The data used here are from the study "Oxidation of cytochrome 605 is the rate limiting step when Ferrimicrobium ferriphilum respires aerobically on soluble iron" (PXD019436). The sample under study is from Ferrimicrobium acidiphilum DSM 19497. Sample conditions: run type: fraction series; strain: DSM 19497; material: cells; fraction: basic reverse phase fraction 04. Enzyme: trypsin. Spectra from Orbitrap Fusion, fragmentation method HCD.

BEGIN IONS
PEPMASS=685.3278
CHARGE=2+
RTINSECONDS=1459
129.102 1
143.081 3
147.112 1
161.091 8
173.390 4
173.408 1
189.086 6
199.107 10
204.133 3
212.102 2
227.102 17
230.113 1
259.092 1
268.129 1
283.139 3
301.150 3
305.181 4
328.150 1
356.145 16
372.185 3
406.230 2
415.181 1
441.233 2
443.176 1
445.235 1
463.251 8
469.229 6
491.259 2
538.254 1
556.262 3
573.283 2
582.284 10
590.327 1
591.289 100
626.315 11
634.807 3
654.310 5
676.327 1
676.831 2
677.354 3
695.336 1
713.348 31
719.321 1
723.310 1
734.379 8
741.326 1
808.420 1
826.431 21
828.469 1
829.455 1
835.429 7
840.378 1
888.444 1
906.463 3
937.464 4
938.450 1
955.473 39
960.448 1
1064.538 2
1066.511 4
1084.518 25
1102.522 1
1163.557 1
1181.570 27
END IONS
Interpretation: TSPEQ(+0.98)LSYGTTGK
Assignment confidence: 99%
Mods: deamidation on Q5 | Theoretical neutral mass: 1368.6409 Da | Precursor error: +0.1 ppm | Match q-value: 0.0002 | Species: Ferrimicrobium acidiphilum | Precursor neutral mass: 1368.641 Da | Residues whose order the peaks leave open: none
Assigned peaks: [(129.102, "y1-H2O"), (147.112, "y1"), (161.091, "a2"), (189.086, "b2"), (199.107, "int. PE-CO"), (204.133, "y2"), (227.102, "int. PE"), (259.092, "int. EQ(+0.98)"), (268.129, "b3-H2O"), (305.181, "y3"), (356.145, "int. PEQ(+0.98)"), (406.230, "y4"), (415.181, "b4"), (443.176, "int. SPEQ(+0.98)"), (463.251, "y5"), (469.229, "int. PEQ(+0.98)L"), (556.262, "int. PEQ(+0.98)LS"), (582.284, "y11-H2O++"), (591.289, "y11++"), (626.315, "y6"), (634.807, "y12++"), (676.327, "p-H2O++"), (676.831, "p-H2O++ isotope"), (695.336, "y7-H2O"), (713.348, "y7"), (719.321, "int. PEQ(+0.98)LSY"), (808.420, "y8-H2O"), (826.431, "y8"), (937.464, "y9-H2O"), (938.450, "y9-NH3"), (955.473, "y9"), (1066.511, "y10-H2O"), (1084.518, "y10"), (1163.557, "y11-H2O"), (1181.570, "y11")]